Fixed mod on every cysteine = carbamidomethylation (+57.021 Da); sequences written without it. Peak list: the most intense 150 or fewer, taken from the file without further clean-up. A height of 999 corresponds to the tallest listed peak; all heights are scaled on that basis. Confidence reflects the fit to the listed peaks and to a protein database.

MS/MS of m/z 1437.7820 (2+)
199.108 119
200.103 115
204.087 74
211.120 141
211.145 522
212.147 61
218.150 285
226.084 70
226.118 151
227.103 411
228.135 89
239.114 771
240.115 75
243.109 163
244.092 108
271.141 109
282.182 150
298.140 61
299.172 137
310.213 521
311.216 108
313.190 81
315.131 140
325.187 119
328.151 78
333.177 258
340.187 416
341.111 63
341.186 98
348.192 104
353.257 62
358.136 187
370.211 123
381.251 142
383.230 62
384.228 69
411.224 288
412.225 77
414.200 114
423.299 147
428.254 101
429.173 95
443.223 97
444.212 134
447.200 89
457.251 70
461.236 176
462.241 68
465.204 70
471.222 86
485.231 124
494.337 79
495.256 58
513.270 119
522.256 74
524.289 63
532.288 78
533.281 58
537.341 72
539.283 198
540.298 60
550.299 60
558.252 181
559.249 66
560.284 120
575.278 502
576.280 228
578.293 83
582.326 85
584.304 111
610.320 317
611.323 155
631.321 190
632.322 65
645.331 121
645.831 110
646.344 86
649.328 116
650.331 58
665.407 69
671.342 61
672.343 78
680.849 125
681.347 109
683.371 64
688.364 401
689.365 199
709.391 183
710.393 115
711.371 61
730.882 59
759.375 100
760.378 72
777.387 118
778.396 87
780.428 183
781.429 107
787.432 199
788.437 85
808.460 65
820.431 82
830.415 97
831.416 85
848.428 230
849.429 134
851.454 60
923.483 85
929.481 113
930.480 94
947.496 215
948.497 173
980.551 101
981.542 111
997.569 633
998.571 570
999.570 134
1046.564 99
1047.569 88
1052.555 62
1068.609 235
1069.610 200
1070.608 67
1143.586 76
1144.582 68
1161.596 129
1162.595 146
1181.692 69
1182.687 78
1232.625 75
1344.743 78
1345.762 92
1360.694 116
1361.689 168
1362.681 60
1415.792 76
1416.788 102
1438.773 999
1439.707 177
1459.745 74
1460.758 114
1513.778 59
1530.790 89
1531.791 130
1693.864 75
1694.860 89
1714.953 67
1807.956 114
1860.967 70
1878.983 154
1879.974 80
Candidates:
* HTPELAQAVVDAGAVAYLAPLVINQDAK [99%]
Modified residues: none; Elemental formula: C129H208N34O40; Calculated mass: 2873.5287 Da; Observed mass: 2873.549 Da; Residues whose order the peaks leave open: H1-T2, P3-E4, G13-A14, P20-L21, A27-K28
Peak identities: 199.108 -> internal TP, 200.103 -> internal AQ, 211.120 -> a2, 211.145 -> internal PL, 212.147 -> internal PL iso1, 218.150 -> y2, 227.103 -> internal PE, 228.135 -> internal IN, 239.114 -> b2, 240.115 -> b2 iso1, 243.109 -> internal NQ, 244.092 -> internal QD, 271.141 -> internal AQA, 282.182 -> internal LAP, 299.172 -> internal QAV, 310.213 -> internal PLV, 311.216 -> internal PLV iso1, 313.190 -> internal LAQ, 315.131 -> internal QDA, 328.151 -> internal TPE, 333.177 -> y3, 340.187 -> internal PEL, 348.192 -> internal AYL, 358.136 -> internal NQD, 370.211 -> internal AQAV, 381.251 -> internal APLV, 411.224 -> internal PELA, 412.225 -> internal PELA iso1, 423.299 -> internal PLVI, 429.173 -> internal NQDA, 443.223 -> y4-18, 444.212 -> y4-17, 447.200 -> b4-18, 461.236 -> y4, 462.241 -> y4 iso1, 465.204 -> b4, 471.222 -> internal INQD, 537.341 -> internal PLVIN, 539.283 -> internal PELAQ, 550.299 -> a5, 558.252 -> y5-17, 560.284 -> b5-18, 575.278 -> y5, 576.280 -> y5 iso1, 578.293 -> b5, 610.320 -> internal PELAQA, 611.323 -> internal PELAQA iso1, 631.321 -> b6-18, 632.322 -> b6-18 iso1, 649.328 -> b6, 650.331 -> b6 iso1, 671.342 -> y6-17, 680.849 -> b14^2, 681.347 -> b14^2 iso1, 688.364 -> y6, 689.365 -> y6 iso1, 759.375 -> b7-18, 760.378 -> b7-18 iso1, 777.387 -> b7, 778.396 -> b7 iso1, 787.432 -> y7, 788.437 -> y7 iso1, 820.431 -> a8, 830.415 -> b8-18, 831.416 -> b8-18 iso1, 848.428 -> b8, 849.429 -> b8 iso1, 929.481 -> b9-18, 930.480 -> b9-18 iso1, 947.496 -> b9, 948.497 -> b9 iso1, 980.551 -> y9-17, 997.569 -> y9, 998.571 -> y9 iso1, 999.570 -> y9 iso2, 1046.564 -> b10, 1047.569 -> b10 iso1, 1068.609 -> y10, 1069.610 -> y10 iso1, 1070.608 -> y10 iso2, 1143.586 -> b11-18, 1144.582 -> b11-18 iso1, 1161.596 -> b11, 1162.595 -> b11 iso1, 1181.692 -> y11, 1182.687 -> y11 iso1, 1232.625 -> b12, 1344.743 -> y12, 1360.694 -> b14, 1361.689 -> b14 iso1, 1362.681 -> b14 iso2, 1415.792 -> y13, 1416.788 -> y13 iso1, 1459.745 -> b15, 1460.758 -> b15 iso1, 1513.778 -> b16-17, 1530.790 -> b16, 1531.791 -> b16 iso1, 1693.864 -> b17, 1694.860 -> b17 iso1, 1860.967 -> b19-17

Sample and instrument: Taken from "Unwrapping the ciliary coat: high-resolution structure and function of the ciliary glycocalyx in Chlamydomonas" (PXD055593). Organism of origin: Chlamydomonas reinhardtii. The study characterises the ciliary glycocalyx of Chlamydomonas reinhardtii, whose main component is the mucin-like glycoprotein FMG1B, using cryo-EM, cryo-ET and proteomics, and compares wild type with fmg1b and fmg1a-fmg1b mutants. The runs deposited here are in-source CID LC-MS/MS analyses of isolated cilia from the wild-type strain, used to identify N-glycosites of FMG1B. Isolated cilia lysed in Tris/SDS buffer with sonication, 60 µg protein digested with trypsin and desalted; nano-LC on a 50 cm C18 column, Q Exactive HF, in-source collision-induced dissociation MS/MS for N-glycopeptide identification. Conditions of this sample: strain: M32; genotype: wild type; material: isolated cilia. Proteins were subjected to digestion with trypsin. The fragmentation method was HCD, and the measurements were made on Q Exactive HF.